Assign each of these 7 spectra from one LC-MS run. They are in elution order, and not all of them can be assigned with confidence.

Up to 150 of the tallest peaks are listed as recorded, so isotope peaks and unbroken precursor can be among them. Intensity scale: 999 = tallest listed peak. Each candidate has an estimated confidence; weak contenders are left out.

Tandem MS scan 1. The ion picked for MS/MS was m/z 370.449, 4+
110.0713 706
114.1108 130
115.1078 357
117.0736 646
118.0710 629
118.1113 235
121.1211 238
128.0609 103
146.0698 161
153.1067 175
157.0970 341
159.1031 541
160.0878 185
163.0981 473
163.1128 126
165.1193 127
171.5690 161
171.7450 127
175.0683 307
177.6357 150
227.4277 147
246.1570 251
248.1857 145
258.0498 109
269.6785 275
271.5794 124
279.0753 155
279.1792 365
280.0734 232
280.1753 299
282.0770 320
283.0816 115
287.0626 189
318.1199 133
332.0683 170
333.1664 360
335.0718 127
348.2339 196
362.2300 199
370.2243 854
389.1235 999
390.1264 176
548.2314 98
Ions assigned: none
Possible sequences: none found

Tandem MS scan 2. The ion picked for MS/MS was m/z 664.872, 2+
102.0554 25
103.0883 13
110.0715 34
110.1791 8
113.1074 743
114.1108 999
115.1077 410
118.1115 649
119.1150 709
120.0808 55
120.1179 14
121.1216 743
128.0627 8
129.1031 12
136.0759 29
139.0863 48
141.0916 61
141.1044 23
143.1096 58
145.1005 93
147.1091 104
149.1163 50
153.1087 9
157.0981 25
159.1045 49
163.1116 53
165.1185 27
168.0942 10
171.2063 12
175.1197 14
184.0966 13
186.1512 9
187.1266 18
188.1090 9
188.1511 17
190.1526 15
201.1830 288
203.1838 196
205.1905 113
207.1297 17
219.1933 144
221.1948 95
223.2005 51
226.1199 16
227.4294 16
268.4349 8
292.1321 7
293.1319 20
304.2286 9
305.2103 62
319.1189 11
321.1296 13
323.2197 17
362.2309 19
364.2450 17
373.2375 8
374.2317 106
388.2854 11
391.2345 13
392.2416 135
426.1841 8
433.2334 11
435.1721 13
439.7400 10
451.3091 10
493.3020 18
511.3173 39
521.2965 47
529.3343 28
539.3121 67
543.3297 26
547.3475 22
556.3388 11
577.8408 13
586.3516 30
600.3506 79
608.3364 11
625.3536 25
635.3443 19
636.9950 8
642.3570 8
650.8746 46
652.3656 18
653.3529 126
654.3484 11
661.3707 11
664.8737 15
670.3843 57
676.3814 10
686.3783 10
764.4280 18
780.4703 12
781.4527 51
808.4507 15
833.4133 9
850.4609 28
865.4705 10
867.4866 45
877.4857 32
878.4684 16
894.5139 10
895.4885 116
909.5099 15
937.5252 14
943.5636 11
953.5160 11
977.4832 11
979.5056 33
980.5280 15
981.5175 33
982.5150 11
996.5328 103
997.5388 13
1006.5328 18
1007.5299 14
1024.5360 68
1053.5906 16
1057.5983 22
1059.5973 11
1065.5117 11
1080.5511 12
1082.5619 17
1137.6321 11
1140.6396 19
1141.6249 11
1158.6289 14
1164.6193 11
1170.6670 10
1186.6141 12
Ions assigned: none
Possible sequences: no peptide assigned

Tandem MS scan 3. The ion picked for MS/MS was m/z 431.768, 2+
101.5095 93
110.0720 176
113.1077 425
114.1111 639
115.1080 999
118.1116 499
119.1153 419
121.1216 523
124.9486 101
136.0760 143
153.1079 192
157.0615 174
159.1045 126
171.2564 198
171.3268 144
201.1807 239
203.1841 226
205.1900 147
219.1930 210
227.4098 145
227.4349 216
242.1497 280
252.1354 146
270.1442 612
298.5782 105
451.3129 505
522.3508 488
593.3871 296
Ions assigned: none
Possible sequences: not identified

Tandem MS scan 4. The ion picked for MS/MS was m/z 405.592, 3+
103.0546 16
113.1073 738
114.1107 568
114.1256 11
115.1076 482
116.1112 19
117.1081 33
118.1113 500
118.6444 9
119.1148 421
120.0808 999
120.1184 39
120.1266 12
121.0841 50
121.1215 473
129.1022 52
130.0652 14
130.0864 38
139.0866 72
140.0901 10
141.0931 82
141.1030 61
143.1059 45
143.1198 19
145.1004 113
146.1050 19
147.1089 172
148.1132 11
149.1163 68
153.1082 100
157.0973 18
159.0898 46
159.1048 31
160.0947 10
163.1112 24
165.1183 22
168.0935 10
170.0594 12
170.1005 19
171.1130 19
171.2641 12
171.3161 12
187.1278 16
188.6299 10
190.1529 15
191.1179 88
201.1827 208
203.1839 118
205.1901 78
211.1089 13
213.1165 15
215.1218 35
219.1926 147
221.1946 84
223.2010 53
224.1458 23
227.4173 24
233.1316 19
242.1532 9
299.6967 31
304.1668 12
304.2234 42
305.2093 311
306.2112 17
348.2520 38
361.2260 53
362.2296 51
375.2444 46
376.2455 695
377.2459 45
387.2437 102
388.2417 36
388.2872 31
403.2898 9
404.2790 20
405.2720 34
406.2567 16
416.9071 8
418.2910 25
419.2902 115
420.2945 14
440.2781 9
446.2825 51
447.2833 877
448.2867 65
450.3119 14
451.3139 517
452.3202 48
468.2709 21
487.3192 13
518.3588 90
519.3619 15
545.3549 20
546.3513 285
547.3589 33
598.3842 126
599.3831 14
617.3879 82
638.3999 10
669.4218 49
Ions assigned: none
Possible sequences: unidentified

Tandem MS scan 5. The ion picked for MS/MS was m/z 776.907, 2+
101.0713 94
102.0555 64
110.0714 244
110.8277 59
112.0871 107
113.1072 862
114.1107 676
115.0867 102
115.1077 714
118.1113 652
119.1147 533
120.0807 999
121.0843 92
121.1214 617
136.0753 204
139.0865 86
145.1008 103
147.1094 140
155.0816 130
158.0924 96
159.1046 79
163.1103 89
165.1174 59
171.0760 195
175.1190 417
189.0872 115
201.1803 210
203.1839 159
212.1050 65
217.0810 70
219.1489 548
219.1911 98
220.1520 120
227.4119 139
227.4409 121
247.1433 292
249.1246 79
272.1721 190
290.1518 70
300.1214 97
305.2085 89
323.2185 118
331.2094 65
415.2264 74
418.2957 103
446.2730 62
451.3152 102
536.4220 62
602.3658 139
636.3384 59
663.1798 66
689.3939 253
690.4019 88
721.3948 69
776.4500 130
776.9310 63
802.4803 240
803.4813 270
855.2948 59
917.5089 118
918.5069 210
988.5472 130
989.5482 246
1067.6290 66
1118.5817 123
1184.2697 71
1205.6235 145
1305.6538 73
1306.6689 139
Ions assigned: none
Possible sequences: none found

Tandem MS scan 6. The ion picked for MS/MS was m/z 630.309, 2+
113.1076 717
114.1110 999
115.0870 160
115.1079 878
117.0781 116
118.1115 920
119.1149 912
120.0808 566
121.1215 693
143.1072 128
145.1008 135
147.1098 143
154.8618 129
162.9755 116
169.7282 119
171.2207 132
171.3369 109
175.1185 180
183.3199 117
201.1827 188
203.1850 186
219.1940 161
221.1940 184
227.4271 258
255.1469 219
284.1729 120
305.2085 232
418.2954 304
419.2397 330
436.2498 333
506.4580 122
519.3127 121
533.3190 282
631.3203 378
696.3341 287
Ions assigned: none
Possible sequences: none found

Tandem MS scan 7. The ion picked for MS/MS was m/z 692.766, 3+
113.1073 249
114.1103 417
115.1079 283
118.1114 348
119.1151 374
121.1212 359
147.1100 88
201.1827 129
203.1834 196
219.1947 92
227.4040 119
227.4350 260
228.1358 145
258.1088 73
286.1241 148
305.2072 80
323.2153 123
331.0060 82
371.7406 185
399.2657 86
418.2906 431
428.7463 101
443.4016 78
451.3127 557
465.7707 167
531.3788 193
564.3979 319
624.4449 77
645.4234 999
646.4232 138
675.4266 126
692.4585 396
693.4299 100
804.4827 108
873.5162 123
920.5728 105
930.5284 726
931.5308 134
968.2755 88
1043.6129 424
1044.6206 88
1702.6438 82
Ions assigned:
mz,ion
451.3127,y_1
564.3979,y_2
920.5728,y_5
418.2906,b_1
531.3788,b_2
645.4234,b_3
873.5162,b_5
930.5284,b_6
1043.6129,b_7
675.4266,y_3-H2O
804.4827,y_4-NH3
258.1088,internal QE
113.1073,reporter
114.1103,reporter
115.1079,reporter
118.1114,reporter
119.1151,reporter
121.1212,reporter
646.4232,b_3 iso1
931.5308,b_6 iso1
1044.6206,b_7 iso1
Possible sequences:
  [iTRAQ8plex]-IINPMGLLVQELK[iTRAQ8plex], 90%
Intensity explained: 70%; Protein's organism: Capra hircus

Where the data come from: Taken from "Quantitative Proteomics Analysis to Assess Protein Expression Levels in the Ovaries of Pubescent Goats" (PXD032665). Organism(s): Capra hircus. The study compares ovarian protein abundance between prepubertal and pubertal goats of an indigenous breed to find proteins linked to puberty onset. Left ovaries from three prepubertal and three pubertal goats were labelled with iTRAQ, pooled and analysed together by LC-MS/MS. Proteins were proteolysed with trypsin. Spectrometer: Q Exactive HF.